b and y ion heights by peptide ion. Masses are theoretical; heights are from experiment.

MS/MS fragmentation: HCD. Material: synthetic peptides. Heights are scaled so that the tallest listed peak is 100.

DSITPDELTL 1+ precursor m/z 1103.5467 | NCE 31
m/z: 203.0663 | I: 5 = b2; m/z: 233.1496 | I: 10 = y2; m/z: 316.1503 | I: 14 = b3; m/z: 417.1980 | I: 39 = b4; m/z: 687.3560 | I: 100 = y6; m/z: 758.3203 | I: 17 = b7; m/z: 788.4036 | I: 20 = y7; m/z: 871.4044 | I: 8 = b8

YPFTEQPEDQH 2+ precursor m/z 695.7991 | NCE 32
m/z: 156.0768 | I: 51 = y1; m/z: 261.1234 | I: 30 = b2; m/z: 284.1353 | I: 13 = y2; m/z: 399.1623 | I: 15 = y3; m/z: 408.1918 | I: 10 = b3; m/z: 509.2395 | I: 8 = b4; m/z: 528.2049 | I: 4 = y4; m/z: 565.7411 | I: 2 = y9^2
m/z: 614.2675 | I: 35 = y10^2; m/z: 625.2576 | I: 100 = y5; m/z: 638.2820 | I: 7 = b5; m/z: 753.3162 | I: 4 = y6; m/z: 766.3406 | I: 13 = b6; m/z: 882.3588 | I: 11 = y7; m/z: 983.4065 | I: 30 = y8; m/z: 992.4360 | I: 2 = b8
m/z: 1107.4629 | I: 5 = b9; m/z: 1130.4749 | I: 22 = y9; m/z: 1227.5277 | I: 4 = y10; m/z: 1235.5215 | I: 2 = b10

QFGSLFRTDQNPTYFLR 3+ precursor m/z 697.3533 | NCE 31
m/z: 175.1190 | I: 14 = y1; m/z: 276.1343 | I: 4 = b2; m/z: 398.7213 | I: 14 = y6^2; m/z: 435.2714 | I: 3 = y3; m/z: 598.3348 | I: 18 = y4; m/z: 699.3824 | I: 17 = y5; m/z: 705.8599 | I: 8 = y11^2; m/z: 779.3940 | I: 22 = y12^2
m/z: 796.4352 | I: 43 = y6; m/z: 835.9361 | I: 12 = y13^2; m/z: 836.4413 | I: 14 = b7; m/z: 879.4521 | I: 10 = y14^2; m/z: 907.9628 | I: 100 = y15^2; m/z: 910.4781 | I: 11 = y7; m/z: 981.4971 | I: 19 = y16^2; m/z: 1038.5367 | I: 10 = y8
m/z: 1052.5160 | I: 4 = b9; m/z: 1180.5746 | I: 3 = b10

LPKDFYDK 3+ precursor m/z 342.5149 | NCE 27
m/z: 147.1128 | I: 31 = y1; m/z: 211.1441 | I: 12 = b2; m/z: 262.1397 | I: 33 = y2; m/z: 408.2003 | I: 17 = y6^2; m/z: 425.2031 | I: 25 = y3; m/z: 456.7267 | I: 100 = y7^2; m/z: 572.2715 | I: 26 = y4; m/z: 687.2985 | I: 90 = y5
m/z: 815.3934 | I: 76 = y6

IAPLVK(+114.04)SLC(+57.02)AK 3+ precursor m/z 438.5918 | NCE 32
m/z: 147.1128 | I: 20 = y1; m/z: 185.1284 | I: 56 = b2; m/z: 218.1499 | I: 24 = y2; m/z: 282.1812 | I: 15 = b3; m/z: 378.1806 | I: 57 = y3; m/z: 395.2653 | I: 3 = b4; m/z: 410.7209 | I: 12 = y6^2; m/z: 460.2551 | I: 20 = y7^2
m/z: 491.2646 | I: 30 = y4; m/z: 494.3337 | I: 2 = b5; m/z: 516.7972 | I: 12 = y8^2; m/z: 565.3235 | I: 98 = y9^2; m/z: 578.2966 | I: 100 = y5; m/z: 600.8421 | I: 9 = y10^2; m/z: 820.4346 | I: 56 = y6; m/z: 919.5030 | I: 55 = y7
m/z: 1032.5870 | I: 24 = y8

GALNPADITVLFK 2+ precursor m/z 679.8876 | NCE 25
m/z: 129.0659 | I: 1 = b2; m/z: 147.1128 | I: 2 = y1; m/z: 242.1499 | I: 17 = b3; m/z: 294.1812 | I: 4 = y2; m/z: 356.1928 | I: 23 = b4; m/z: 407.2653 | I: 5 = y3; m/z: 453.2456 | I: 1 = b5; m/z: 502.2948 | I: 34 = y9^2
m/z: 506.3337 | I: 2 = y4; m/z: 559.3162 | I: 26 = y10^2; m/z: 607.3813 | I: 5 = y5; m/z: 615.8583 | I: 6 = y11^2; m/z: 720.4655 | I: 4 = y6; m/z: 835.4924 | I: 6 = y7; m/z: 906.5295 | I: 7 = y8; m/z: 1003.5823 | I: 100 = y9
m/z: 1117.6252 | I: 16 = y10

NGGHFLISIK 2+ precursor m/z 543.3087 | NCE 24
m/z: 147.1128 | I: 79 = y1; m/z: 172.0717 | I: 25 = b2; m/z: 229.0931 | I: 12 = b3; m/z: 260.1969 | I: 19 = y2; m/z: 347.2289 | I: 66 = y3; m/z: 366.1520 | I: 50 = b4; m/z: 413.7140 | I: 7 = b8^2; m/z: 429.2658 | I: 67 = y7^2
m/z: 457.7766 | I: 66 = y8^2; m/z: 460.3130 | I: 25 = y4; m/z: 470.2560 | I: 2 = b9^2; m/z: 486.2873 | I: 100 = y9^2; m/z: 513.2205 | I: 27 = b5; m/z: 573.3970 | I: 36 = y5; m/z: 626.3045 | I: 32 = b6; m/z: 720.4655 | I: 75 = y6
m/z: 739.3886 | I: 55 = b7; m/z: 826.4206 | I: 35 = b8; m/z: 857.5244 | I: 28 = y7; m/z: 914.5458 | I: 16 = y8; m/z: 939.5047 | I: 18 = b9; m/z: 971.5673 | I: 5 = y9

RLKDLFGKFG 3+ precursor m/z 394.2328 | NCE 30
m/z: 223.1077 | I: 25 = y2; m/z: 257.1608 | I: 68 = b4^2; m/z: 270.1924 | I: 23 = b2; m/z: 278.1499 | I: 10 = y5^2; m/z: 313.7029 | I: 23 = b5^2; m/z: 334.6920 | I: 2 = y6^2; m/z: 351.2027 | I: 19 = y3; m/z: 387.2371 | I: 4 = b6^2
m/z: 398.2874 | I: 35 = b3; m/z: 408.2242 | I: 56 = y4; m/z: 415.7478 | I: 1 = b7^2; m/z: 456.2529 | I: 1 = y8^2; m/z: 479.7953 | I: 17 = b8^2; m/z: 513.3143 | I: 100 = b4; m/z: 553.3295 | I: 1 = b9^2; m/z: 555.2925 | I: 44 = y5
m/z: 626.3984 | I: 15 = b5; m/z: 668.3766 | I: 6 = y6; m/z: 773.4669 | I: 7 = b6; m/z: 783.4036 | I: 2 = y7; m/z: 830.4883 | I: 9 = b7